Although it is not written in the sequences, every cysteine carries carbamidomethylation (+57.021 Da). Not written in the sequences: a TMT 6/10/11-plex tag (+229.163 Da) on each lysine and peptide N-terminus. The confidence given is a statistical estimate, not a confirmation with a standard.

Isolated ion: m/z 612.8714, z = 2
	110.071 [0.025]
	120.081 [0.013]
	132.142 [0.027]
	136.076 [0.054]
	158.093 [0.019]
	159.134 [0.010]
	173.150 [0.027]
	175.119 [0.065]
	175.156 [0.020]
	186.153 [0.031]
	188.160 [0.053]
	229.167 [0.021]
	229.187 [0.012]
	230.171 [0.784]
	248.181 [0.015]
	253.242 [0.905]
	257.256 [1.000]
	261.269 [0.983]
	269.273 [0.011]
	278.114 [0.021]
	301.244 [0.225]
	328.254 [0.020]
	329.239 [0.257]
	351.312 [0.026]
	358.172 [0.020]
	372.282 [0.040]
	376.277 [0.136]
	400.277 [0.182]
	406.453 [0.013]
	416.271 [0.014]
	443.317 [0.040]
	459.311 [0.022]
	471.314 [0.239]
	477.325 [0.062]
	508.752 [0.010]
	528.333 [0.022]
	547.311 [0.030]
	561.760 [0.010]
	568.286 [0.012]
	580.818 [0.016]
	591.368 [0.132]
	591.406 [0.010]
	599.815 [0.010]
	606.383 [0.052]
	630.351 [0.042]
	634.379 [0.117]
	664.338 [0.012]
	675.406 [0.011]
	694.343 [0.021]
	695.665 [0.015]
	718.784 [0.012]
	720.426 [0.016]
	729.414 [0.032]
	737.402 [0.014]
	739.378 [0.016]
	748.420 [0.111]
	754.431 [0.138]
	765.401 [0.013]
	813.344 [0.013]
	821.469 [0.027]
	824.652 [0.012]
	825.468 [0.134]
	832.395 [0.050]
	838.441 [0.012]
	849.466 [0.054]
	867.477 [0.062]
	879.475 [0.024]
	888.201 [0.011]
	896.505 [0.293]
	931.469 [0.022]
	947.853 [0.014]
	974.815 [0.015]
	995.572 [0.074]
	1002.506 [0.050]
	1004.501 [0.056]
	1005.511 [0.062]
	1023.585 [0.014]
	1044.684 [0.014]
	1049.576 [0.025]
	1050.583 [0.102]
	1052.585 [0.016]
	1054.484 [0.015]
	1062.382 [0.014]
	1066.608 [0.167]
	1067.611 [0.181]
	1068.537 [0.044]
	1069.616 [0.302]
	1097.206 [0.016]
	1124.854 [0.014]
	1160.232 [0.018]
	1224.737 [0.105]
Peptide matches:
#1 VAAYNTK [99%]
Modified residues: only the fixed ones | Explained intensity: 39% | Bond coverage: 6 of 6 | Observed mass: 1223.728 Da | Residues whose order the peaks leave open: none
Assigned peaks:
376.28  y1
477.33  y2
591.37  y3
754.43  y4
825.47  y5
896.51  y6
329.24  b1
400.28  b2
471.31  b3
634.38  b4
748.42  b5
849.47  b6
459.31  y2-H2O
737.40  y4-NH3
879.48  y6-NH3
301.24  a1
372.28  a2
443.32  a3
606.38  a4
720.43  a5
821.47  a6
1224.74  p
136.08  Y immonium
230.17  whole tag

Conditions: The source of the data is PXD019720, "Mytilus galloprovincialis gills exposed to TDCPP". The biological material was derived from Mytilus galloprovincialis. The sample: run type: fraction series; material: gills; mixed conditions: control, solvent control (acetone) and TDCPP 10 µg/L at 7 and 28 days; extract: high pH reversed-phase peptide fraction; fraction: fraction 5. Cleaved with trypsin. The instrument was LTQ Orbitrap Elite.